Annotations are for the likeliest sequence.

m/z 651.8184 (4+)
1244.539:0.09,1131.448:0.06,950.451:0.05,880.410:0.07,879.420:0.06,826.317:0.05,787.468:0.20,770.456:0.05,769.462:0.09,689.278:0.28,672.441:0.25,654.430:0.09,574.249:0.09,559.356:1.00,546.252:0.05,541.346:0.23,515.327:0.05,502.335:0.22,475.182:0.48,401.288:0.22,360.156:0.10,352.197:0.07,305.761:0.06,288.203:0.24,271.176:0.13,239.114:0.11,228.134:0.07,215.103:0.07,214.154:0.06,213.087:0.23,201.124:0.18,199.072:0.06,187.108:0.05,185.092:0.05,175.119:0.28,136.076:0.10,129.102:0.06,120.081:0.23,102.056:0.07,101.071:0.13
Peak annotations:
mz,ion
175.119,y1 +R
288.203,y2 +L
401.288,y3 +I
502.335,y4 +T
559.356,y5 +G
672.441,y6 +L
787.468,y7 +D
1131.448,b10
1244.539,b11 +I
271.176,y2-NH3
541.346,y5-H2O
654.430,y6-H2O
769.462,y7-H2O
199.072,b2-NH3
101.071,a1
185.092,int PD-CO
187.108,int DV-CO
201.124,int LS
213.087,int PD
215.103,int DV
228.134,int VQ
360.156,int PDF
475.182,int PDFD
574.249,int PDFDV
689.278,int PDFDVD
120.081,imm. F
Shortlist:
* QSM(ox)TLSSEVQIPDFDVDLGTILR + an aluminium ion in place of three protons (+23.958 Da) (site open), 40%
Observed mass: 2603.244 Da

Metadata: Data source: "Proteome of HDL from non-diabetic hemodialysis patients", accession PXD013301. Derived from Homo sapiens. Recorded for this sample: material: HDL from plasma; clinical group: hemodialysis, non-diabetic. The digest was prepared with trypsin. The mass spectrometer was Q Exactive.